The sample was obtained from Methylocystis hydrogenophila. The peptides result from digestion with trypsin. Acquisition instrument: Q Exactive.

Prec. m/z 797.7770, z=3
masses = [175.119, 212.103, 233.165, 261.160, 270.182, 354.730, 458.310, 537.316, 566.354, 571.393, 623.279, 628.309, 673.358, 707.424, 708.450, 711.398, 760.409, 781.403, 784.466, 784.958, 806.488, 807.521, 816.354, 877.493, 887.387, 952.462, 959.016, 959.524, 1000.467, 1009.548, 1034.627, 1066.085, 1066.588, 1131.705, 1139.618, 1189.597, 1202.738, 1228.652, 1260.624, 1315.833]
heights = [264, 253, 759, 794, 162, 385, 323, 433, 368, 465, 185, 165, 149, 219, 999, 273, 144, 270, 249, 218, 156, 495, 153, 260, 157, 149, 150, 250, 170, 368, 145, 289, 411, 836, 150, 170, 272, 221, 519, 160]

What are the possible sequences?
IFITYGEHDLAPNIVHLVLAR (99%)

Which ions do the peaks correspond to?
708.450: y6; 1131.705: y10; 261.160: b2; 233.165: a2; 1260.624: b11; 807.521: y7; 571.393: y5; 1066.588: y19^2 M+1; 354.730: y6^2; 566.354: y10^2; 1009.548: y18^2; 458.310: y4; 1066.085: y19^2; 1202.738: y11; 175.119: y1; 877.493: y16^2; 212.103: internal-PN; 959.524: y17^2 M+1; 784.466: y14^2; 707.424: y13-NH3^2; 1189.597: b10; 1315.833: y12; 1139.618: y20^2; 959.016: y17^2

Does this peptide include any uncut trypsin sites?
No.

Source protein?
3-methylmercaptopropionyl-CoA dehydrogenase (EHO51_09075, A0A3G8M6X6, Methylocystis rosea), residues 194 to 214 (shared; other genes: 1).